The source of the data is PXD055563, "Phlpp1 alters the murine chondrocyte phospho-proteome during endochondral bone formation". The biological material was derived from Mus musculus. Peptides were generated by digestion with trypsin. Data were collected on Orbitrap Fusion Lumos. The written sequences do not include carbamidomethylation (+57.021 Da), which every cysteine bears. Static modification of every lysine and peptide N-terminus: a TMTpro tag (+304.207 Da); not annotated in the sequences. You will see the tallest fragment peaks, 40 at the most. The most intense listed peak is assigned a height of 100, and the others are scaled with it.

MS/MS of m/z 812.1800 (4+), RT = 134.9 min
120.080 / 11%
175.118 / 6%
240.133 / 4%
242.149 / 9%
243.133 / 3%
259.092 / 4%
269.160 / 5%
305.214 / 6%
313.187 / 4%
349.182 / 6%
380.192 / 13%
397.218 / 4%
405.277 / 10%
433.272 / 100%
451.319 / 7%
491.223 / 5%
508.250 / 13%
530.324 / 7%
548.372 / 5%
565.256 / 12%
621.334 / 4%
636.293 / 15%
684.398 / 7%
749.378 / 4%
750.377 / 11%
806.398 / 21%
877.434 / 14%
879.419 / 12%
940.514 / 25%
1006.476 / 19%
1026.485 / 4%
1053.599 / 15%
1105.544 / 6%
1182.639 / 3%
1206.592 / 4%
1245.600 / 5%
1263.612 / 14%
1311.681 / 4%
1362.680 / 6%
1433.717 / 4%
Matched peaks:
  175.118 y1
  349.182 y3
  565.256 y5
  636.293 y6
  749.378 y7
  806.398 y8
  877.434 y9
  1006.476 y10
  1105.544 y11
  1206.592 y12
  1263.612 y13
  1362.680 y14
  1433.717 y15
  433.272 b1
  530.324 b2
  684.398 b4
  940.514 b6
  1053.599 b7
  1182.639 b8
  1311.681 b9
  1245.600 y13-H2O
  405.277 a1
  242.149 internal QL
  243.133 internal LE
  259.092 internal EE
  313.187 internal QLA
  380.192 internal PPGQ
  508.250 internal PPGQQ
  621.334 internal PPGQQL
  120.080 Imm-F
  305.214 whole tag
Best hit: QPPGQQLEEFLQLAVGTVEAGLASESSR (prob. 99%)
Calculated monoisotopic mass: 3244.6900 Da; Error: +0.3 ppm; Intensity explained: 87%; Protein match: MMS19 nucleotide excision repair protein homolog (Mms19, Q9D071); Protein's organism: Mus musculus; Precursor neutral mass: 3244.691 Da; Residues whose order the peaks leave open: P3-G4, F10-L13, S24-E25